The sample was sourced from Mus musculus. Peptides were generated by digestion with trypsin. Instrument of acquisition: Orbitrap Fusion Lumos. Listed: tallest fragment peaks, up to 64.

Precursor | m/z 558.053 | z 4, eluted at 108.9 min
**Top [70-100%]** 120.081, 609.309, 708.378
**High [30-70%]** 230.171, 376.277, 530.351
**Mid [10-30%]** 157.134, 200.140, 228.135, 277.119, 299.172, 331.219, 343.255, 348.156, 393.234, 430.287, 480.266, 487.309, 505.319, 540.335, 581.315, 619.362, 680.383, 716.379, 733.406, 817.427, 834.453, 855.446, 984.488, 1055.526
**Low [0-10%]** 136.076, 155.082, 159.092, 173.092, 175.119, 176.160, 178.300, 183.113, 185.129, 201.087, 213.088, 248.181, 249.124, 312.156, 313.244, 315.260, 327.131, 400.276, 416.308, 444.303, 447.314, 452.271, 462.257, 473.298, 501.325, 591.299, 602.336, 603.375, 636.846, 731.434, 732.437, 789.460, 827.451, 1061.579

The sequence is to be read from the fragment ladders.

The precursor at m/z 558.053, charge 4+, has a neutral mass of 2228.183 Da.

From the C-terminus, the y series, with water plus one proton (19.018) as its origin:
y1 376.277: +357.259 = K(+229.16)
y2 505.319: +129.042 = E
y3 619.362: +114.043 = N
y4 733.406: +114.044 = N
y5 834.453: +101.047 = T
y7 1061.579: +227.126 = a gap that may be A + R, or L/I + N, or Q + V (this step gives no order)
Delta (MH+ - last y): 1167.61 = a stretch of undetermined residues

From the N-terminus, the b series, with one proton (1.007) as its origin:
b1 393.234: +392.227 = Y with the terminal +229.16
b2 480.266: +87.032 = S
b3 609.309: +129.043 = E
b4 708.378: +99.069 = V
b5 855.446: +147.068 = F
b6 984.488: +129.042 = E
b7 1055.526: +71.038 = A

Joining the ladders at b 1055.526 and y 1061.579: 113.09 = L/I

The steps fix [TMT6plex]-YSEVFEAL[gap 227.126]TNNEK[TMT6plex], where a mass stands for residues that they leave open. Read L as L or I.

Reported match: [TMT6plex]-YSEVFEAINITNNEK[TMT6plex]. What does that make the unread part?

227.126 = NI (calculated 227.127)
Peptide mass: 2228.173 Da (calculated).

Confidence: 0.99
Fragment annotation: 120.08 imm F, 136.08 imm Y, 157.13 int(AI-CO), 173.09 int(EA-CO), 185.13 int(AI), 200.14 int(IN-CO), 201.09 int(EA), 228.14 int(IN), 230.17 cleaved tag, 249.12 int(FE-CO), 277.12 int(FE), 299.17 int(AIN), 348.16 int(FEA), 376.28 y1, 393.23 b1, 452.27 a2, 462.26 b2-H2O, 480.27 b2, 487.31 y2-H2O, 505.32 y2, 581.32 a3, 591.30 b3-H2O, 602.34 y3-NH3, 609.31 b3, 619.36 y3, 680.38 a4, 708.38 b4, 716.38 y4-NH3, 733.41 y4, 817.43 y5-NH3, 827.45 a5, 834.45 y5, 855.45 b5, 984.49 b6, 1055.53 b7, 1061.58 y7